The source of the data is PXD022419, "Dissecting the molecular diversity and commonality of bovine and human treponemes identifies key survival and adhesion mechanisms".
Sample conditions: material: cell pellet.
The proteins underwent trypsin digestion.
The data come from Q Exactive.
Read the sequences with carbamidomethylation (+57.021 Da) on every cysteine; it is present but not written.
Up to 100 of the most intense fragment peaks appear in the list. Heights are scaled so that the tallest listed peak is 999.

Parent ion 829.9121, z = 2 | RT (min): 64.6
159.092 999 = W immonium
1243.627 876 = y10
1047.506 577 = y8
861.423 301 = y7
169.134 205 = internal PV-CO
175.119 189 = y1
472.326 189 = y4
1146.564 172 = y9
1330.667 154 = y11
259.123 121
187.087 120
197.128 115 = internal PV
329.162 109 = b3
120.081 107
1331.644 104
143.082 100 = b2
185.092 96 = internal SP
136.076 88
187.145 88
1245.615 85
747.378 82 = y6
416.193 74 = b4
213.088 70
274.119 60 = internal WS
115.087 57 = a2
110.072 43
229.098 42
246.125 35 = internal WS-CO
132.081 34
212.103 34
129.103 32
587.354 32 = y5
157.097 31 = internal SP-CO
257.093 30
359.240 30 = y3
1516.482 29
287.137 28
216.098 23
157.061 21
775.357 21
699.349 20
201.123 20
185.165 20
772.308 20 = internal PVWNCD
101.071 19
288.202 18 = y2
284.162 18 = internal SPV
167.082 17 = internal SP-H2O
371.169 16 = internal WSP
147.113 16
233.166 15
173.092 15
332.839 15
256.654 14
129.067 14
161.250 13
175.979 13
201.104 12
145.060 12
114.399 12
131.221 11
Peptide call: AAWSPVWNCDLALR [near certain, 99%]
Chemical formula: C75H111N21O20S; Theoretical neutral mass: 1657.8035 Da; Precursor error: +3.7 ppm; Explained intensity: 77%; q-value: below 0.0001; Neutral mass: 1657.810 Da